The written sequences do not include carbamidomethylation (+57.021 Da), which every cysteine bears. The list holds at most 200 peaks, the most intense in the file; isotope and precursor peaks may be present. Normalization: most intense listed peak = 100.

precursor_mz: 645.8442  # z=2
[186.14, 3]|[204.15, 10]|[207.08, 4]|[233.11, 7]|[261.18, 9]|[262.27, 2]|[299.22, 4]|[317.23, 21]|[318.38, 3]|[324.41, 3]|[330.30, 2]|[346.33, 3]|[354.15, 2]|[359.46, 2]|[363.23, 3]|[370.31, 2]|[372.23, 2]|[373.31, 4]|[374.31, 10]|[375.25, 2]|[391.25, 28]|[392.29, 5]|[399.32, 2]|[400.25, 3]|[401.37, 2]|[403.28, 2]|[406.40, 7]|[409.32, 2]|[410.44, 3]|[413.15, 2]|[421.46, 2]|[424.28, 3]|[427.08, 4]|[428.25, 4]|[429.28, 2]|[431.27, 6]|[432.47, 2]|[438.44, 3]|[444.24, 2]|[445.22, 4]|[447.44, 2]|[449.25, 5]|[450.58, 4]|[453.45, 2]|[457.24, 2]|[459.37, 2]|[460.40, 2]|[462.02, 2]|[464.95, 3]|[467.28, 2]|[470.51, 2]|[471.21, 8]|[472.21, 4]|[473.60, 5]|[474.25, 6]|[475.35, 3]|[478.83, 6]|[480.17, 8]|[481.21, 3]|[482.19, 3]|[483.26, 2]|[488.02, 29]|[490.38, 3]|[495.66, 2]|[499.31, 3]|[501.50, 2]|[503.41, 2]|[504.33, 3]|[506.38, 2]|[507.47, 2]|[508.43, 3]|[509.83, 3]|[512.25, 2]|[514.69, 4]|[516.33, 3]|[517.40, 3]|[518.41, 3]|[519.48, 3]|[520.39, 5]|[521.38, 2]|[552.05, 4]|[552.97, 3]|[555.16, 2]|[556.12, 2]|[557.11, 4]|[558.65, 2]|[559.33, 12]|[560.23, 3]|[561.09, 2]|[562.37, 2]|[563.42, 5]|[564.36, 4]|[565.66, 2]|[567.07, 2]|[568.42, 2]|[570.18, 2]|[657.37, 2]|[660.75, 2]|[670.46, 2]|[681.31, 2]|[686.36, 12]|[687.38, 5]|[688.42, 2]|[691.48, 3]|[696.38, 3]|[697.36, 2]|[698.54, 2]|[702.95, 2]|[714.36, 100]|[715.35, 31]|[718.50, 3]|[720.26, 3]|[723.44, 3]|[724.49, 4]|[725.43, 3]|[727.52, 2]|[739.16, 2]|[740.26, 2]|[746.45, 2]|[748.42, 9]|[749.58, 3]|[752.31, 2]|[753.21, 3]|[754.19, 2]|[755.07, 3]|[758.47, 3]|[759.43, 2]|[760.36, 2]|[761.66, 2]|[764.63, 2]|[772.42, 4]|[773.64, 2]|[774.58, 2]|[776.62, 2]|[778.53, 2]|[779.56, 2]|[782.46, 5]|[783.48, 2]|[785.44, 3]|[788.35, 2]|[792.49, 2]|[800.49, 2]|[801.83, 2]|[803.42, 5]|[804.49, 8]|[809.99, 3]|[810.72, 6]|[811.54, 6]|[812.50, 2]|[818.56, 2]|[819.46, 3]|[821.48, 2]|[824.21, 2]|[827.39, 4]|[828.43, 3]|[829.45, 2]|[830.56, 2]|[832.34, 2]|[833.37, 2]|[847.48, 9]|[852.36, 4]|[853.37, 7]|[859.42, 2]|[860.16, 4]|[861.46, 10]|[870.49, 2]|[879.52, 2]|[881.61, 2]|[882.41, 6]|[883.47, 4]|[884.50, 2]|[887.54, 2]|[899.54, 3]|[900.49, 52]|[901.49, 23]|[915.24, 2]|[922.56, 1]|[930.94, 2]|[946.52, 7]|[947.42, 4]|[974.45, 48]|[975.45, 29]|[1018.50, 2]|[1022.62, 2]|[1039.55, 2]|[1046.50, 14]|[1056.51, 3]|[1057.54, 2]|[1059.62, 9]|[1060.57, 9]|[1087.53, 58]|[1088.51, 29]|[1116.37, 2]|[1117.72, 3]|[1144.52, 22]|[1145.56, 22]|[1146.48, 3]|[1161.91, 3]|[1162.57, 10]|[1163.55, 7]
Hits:
- SFRPPEPYLGK (0.99)
PTMs: none; Calculated mass: 1289.6768 Da; Mass error: -2.3 ppm; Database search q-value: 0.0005; From protein: Large ribosomal subunit protein uL6 (rplF, Q6MJ27); Position in protein: 151-161; Neutral mass: 1289.674 Da; Order not shown by the fragments: S1-R3, P5-E6, P7-Y8
Assignments: 186.14: y2-H2O+, 204.15: y2+, 207.08: a2+, 299.22: y3-H2O+, 317.23: y3+, 363.23: a3+, 374.31: b3-NH3+, 375.25: b3-NH3+ isotope, 391.25: b3+, 392.29: b3+ isotope, 471.21: b4-NH3+, 559.33: y5-H2O+, 686.36: a6+, 696.38: b6-H2O+, 714.36: b6+, 715.35: b6+ isotope, 785.44: y7-H2O+, 803.42: y7+, 900.49: y8+, 901.49: y8+ isotope, 974.45: b8+, 975.45: b8+ isotope, 1087.53: b9+, 1088.51: b9+ isotope, 1144.52: b10+

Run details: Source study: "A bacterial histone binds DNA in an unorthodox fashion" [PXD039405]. Sample conditions: organism: Bdellovibrio bacteriovorus; material: cells; extract: sucrose gradient top fraction (soluble cytosolic proteins); method: LTQ Orbitrap Velos, CID, 120 min stepped gradient. The digestion used trypsin. MS2 fragmentation method: CID. Low-resolution MS/MS; allow 0.5 m/z on fragment masses.